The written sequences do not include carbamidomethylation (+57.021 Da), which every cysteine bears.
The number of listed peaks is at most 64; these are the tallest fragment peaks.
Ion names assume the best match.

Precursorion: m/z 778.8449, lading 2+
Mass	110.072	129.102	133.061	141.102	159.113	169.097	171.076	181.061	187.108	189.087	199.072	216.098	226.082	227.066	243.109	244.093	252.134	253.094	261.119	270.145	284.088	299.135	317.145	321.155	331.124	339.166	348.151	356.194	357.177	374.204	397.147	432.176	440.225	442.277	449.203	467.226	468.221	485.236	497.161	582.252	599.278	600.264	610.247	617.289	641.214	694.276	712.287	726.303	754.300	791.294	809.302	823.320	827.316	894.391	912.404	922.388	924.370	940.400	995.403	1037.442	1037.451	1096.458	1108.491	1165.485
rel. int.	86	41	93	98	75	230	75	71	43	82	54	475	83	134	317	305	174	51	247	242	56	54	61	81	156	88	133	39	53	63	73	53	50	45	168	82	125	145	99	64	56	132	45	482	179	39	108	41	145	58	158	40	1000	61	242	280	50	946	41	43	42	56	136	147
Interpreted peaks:
b8	827.316
b9	940.400
y6	617.289
internal SQ	216.098
y2-H2O	243.109
y2-NH3	244.093
b9-H2O	922.388
y2	261.119
a9	912.404
internal PAT	270.145
b2-H2O	169.097
internal PAT-H2O	252.134
y4	449.203
b8-H2O	809.302
y3-NH3	331.124
internal PATSQ	485.236
b11	1108.491
y3	348.151
y6-NH3	600.264
b5	468.221
b7	712.287
internal HDED	497.161
y1	133.061
imm H	110.072
internal TS	189.087
internal TS-H2O	171.076
a2	159.113
internal GSHD	397.147
internal TSQ	317.145
y6-H2O	599.278
internal TSQ-H2O	299.135
y4-NH3	432.176
internal PATS	357.177
internal HD	253.094
a5	440.225
b2	187.108
b10	1037.451
b7-H2O	694.276
Best candidate: SVGSHDEDIPATSQN
ID confidence: 0.99
Formula: C62H97N19O28; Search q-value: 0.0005; Observed mass: 1555.675 Da

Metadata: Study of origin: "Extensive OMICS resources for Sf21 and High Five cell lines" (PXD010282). The study's record names Spodoptera frugiperda and Trichoplusia ni. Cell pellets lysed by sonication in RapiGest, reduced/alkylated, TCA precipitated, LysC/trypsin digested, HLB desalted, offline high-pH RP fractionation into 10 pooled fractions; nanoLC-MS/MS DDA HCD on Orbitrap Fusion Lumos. Conditions of this sample: strain: Sf21; material: cells; extract: tryptic peptides, high pH reversed-phase prefractionated; method: MaxQuant Andromeda peak list, HCD FTMS. The digesting enzyme was trypsin. The peak lists were processed by MaxQuant, which moves fragments of known charge to their 1+ m/z.